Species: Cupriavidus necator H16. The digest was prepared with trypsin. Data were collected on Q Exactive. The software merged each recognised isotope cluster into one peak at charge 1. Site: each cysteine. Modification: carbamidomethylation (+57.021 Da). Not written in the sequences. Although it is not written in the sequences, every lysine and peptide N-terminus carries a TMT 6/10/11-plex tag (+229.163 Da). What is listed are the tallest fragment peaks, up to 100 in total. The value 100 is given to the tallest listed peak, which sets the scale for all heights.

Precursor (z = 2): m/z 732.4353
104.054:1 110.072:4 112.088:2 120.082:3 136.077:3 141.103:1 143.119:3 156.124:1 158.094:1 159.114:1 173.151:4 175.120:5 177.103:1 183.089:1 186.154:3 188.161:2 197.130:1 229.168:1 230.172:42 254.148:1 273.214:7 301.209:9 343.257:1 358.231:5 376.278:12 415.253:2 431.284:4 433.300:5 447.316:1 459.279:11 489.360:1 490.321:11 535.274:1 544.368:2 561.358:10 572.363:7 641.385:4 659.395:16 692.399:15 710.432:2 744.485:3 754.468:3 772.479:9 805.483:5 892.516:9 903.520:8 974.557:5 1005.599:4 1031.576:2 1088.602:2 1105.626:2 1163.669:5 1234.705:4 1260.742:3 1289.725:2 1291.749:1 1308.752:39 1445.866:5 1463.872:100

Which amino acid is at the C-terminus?
Lysine [K].

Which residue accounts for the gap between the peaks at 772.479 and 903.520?
With a residue mass of 131.040, methionine (M) matches the gap of 131.041.

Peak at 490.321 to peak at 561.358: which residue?
The peaks are 71.037 apart, matching alanine (A) with residue mass 71.037.

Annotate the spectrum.
y1 +K at 376.278 | y2 +G at 433.300 | y3 +G at 490.321 | y4 +A at 561.358 | y5 +M at 692.399 | y6 +I at 805.483 | y7 +S at 892.516 | y8 +L at 1005.599 | y10 +GT at 1163.669 | b1 +A at 301.209 | b2 +G at 358.231 | b3 +T at 459.279 | b4 +L at 572.363 | b5 +S at 659.395 | b6 +I at 772.479 | b7 +M at 903.520 | b8 +A at 974.557 | b9 +G at 1031.576 | b10 +G at 1088.602 | b5-18 at 641.385 | b6-18 at 754.468 | a1 at 273.214 | a3 at 431.284 | a4 at 544.368 | a6 at 744.485 | p at 1463.872 | imm(M) at 104.054 | intact tag at 230.172

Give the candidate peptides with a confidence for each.
AGTLSIMAGGK (confidence 99%)

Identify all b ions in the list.
b1, b2, b3, b4, b5, b6, b7, b8, b9 and b10.

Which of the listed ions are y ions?
y1, y2, y3, y4, y5, y6, y7, y8 and y10.

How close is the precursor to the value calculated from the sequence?
We calculate m/z 732.4364, so the error is -1.6 ppm.

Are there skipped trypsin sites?
There are none.